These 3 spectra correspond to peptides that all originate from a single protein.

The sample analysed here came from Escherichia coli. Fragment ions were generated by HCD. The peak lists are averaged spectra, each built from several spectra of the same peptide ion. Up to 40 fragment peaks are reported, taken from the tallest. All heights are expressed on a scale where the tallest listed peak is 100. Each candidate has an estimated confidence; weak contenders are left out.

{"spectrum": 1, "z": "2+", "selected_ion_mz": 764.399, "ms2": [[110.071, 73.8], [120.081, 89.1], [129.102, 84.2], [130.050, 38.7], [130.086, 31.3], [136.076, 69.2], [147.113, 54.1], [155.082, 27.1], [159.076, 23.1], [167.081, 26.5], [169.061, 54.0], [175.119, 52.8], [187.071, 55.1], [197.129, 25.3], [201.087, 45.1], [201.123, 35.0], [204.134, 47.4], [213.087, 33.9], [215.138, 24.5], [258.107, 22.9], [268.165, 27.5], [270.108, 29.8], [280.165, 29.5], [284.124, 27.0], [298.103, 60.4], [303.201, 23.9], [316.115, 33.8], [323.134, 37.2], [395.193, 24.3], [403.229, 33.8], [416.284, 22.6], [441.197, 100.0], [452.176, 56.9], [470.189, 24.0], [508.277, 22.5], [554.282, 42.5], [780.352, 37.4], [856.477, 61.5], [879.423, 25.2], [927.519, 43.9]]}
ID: EGEATLAPS[Formyl]LDLVGK [high]
Peak identities:
129.102	y1-H2O
130.086	y1-NH3
147.113	y1
159.076	a2
169.061	b2-H2O
187.071	b2
204.134	y2
258.107	GEA internal
284.124	APS[Formyl] internal
298.103	b3-H2O
303.201	y3
316.115	b3
416.284	y4
441.197	PS[Formyl]LD internal
470.189	b5-H2O
554.282	PS[Formyl]LDL internal
856.477	y8
927.519	y9

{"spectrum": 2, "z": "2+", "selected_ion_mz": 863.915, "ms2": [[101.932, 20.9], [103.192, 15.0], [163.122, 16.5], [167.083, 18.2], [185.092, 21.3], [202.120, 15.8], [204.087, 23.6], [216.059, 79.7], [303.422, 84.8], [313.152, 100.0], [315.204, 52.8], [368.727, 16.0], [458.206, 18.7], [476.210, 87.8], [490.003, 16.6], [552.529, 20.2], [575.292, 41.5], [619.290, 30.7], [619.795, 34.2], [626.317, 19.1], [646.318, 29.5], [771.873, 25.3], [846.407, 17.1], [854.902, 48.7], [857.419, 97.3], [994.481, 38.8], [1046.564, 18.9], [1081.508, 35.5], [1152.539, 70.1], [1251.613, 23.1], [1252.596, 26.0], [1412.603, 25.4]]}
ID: [Acetyl]-AAQYVASHPGEVC[Carbamidomethyl]PAK [high]
Peak identities:
167.083	b2-H2O
185.092	b2
313.152	b3
315.204	y3
458.206	b4-H2O
476.210	b4
575.292	b5
626.317	y12^2
646.318	b6
771.873	y14^2
854.902	precursor-H2O^2
857.419	y8
994.481	y9
1081.508	y10
1152.539	y11
1251.613	y12
1252.596	b12
1412.603	b13

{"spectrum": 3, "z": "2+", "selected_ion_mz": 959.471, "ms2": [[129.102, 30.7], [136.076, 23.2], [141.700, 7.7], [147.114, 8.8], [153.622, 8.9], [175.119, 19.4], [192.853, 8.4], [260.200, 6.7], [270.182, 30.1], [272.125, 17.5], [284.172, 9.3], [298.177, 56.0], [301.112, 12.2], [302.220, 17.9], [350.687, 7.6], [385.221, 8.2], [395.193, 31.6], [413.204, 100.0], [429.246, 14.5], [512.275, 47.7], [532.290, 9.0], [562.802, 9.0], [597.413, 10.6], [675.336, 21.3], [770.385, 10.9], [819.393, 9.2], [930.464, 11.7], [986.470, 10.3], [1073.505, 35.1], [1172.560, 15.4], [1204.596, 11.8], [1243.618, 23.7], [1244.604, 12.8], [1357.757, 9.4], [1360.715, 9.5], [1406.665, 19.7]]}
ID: [Formyl]-LGVDVYAVSTDTHFTHK [high]
Peak identities:
129.102	y1-H2O
136.076	Imm-Y
147.114	y1
270.182	a3
272.125	GVD internal
284.172	y2
298.177	b3
385.221	y3
395.193	b4-H2O
413.204	b4
512.275	b5
532.290	y4
675.336	b6
770.385	y6
986.470	y8
1073.505	y9
1172.560	y10
1243.618	y11
1244.604	y11 M+1
1406.665	y12

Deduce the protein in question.
Alkyl hydroperoxide reductase C (ahpC, P0AE08).

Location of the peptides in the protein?
LGVDVYAVSTDTHFTHK (64-80), AAQYVASHPGEVCPAK (154-169), EGEATLAPSLDLVGK (172-186).

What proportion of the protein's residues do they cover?
The coverage comes to 48 of 187 residues, or 26%.